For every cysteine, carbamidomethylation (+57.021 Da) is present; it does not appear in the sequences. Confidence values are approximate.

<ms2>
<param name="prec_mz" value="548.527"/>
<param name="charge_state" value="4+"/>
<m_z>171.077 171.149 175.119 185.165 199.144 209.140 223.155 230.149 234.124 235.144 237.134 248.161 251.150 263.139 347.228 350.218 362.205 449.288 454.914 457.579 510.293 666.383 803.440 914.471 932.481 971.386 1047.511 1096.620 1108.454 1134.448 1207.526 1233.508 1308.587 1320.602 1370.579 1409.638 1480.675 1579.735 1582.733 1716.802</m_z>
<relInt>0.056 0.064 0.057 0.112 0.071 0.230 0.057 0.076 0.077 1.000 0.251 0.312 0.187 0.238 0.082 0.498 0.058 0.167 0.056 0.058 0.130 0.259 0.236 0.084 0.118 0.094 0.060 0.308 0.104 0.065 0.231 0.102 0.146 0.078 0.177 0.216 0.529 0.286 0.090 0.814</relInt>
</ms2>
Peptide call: YVVIHVATTCDEHGVYVTK, probability 99%
Share of listed intensity explained: 80% | Bond coverage: 15 of 18 | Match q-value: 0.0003 | Order taken from the database: Y1-V2, T9-C10, T18-K19
Fragment assignments: 171.149 = internal VV-CO, 199.144 = internal VV, 209.140 = internal HV-CO, 223.155 = internal IH-CO, 230.149 = y2-H2O, 235.144 = a2, 237.134 = internal HV, 248.161 = y2, 251.150 = internal IH, 263.139 = b2, 347.228 = y3, 350.218 = internal VIH, 362.205 = b3, 449.288 = internal VVIH, 510.293 = y4, 666.383 = y6, 803.440 = y7, 914.471 = y8-H2O, 932.481 = y8, 1047.511 = y9, 1308.587 = y11, 1409.638 = y12, 1480.675 = y13, 1579.735 = y14, 1582.733 = b14, 1716.802 = y15

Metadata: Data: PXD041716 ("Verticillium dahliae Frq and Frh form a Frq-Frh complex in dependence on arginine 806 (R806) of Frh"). Organism(s): Verticillium dahliae JR2. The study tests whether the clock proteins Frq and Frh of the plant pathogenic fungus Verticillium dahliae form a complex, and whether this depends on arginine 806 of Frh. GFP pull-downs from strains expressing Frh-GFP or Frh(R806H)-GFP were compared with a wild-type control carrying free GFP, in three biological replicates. Conditions of this sample: strain: JR2; material: mycelium; medium: simulated xylem medium; time: 2 days; extract: GFP pull-down eluate. The enzyme used for digestion was trypsin. Instrument: Q Exactive HF. Multiply charged fragments may be listed at their singly charged m/z, since the data were charge-deconvoluted.